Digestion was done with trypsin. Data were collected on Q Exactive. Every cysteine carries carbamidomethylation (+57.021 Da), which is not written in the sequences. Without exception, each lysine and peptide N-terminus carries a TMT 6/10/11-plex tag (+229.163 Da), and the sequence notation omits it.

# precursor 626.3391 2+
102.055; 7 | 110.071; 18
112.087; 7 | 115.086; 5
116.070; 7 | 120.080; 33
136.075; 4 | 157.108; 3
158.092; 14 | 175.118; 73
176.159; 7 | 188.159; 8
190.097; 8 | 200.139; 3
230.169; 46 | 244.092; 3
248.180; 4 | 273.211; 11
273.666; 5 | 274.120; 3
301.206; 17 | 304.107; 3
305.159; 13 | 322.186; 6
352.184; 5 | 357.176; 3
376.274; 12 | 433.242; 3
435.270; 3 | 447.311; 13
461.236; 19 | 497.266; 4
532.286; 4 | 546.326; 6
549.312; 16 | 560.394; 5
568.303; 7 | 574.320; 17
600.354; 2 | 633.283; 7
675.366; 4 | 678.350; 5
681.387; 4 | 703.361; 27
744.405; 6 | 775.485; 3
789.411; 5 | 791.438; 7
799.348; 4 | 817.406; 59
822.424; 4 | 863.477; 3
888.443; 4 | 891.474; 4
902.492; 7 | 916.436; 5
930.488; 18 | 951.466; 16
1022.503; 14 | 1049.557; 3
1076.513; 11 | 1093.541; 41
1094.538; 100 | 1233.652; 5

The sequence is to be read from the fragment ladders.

Charge 2+ and m/z 626.3391 put the neutral mass of the precursor at 1250.664 Da.

The y ions, taken from the C-terminus, build up from water plus a proton (19.018):
y1 175.118: +156.100 = R
y2 322.186: +147.068 = F
y3 435.270: +113.084 = L/I
y4 549.312: +114.042 = N
y5 678.350: +129.038 = E
y6 791.438: +113.088 = L/I
y7 951.466: +160.028 = C(+57.02)
Step from the final y ion to the whole peptide (MH+): 300.20 = A with the terminal +229.16

Stepping through the b ions from the N-terminus, beginning from a proton (1.007):
b1 301.206: +300.199 = A with the terminal +229.16
b2 461.236: +160.030 = C(+57.02)
b3 574.320: +113.084 = L/I
b4 703.361: +129.041 = E
b5 817.406: +114.045 = N
b6 930.488: +113.082 = L/I
Step from the last b ion to MH+ less water: 303.17 = tentatively F + R, order unknown

Sequence matched: ACIENIFR (theoretical mass 1250.664 Da). Note that the steps do not separate L from I.

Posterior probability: 0.99
What each peak is: 102.055 (immonium E), 112.087 (immonium R-NH3), 120.080 (immonium F), 157.108 (y1-H2O), 158.092 (y1-NH3), 175.118 (y1), 230.169 (tag ion), 244.092 (internal-EN), 273.211 (a1), 274.120 (internal-CI), 301.206 (b1), 305.159 (y2-NH3), 322.186 (y2), 357.176 (internal-IEN), 433.242 (a2), 435.270 (y3), 461.236 (b2), 532.286 (y4-NH3), 546.326 (a3), 549.312 (y4), 574.320 (b3), 675.366 (a4), 678.350 (y5), 703.361 (b4), 789.411 (a5), 791.438 (y6), 817.406 (b5), 902.492 (a6), 930.488 (b6), 951.466 (y7)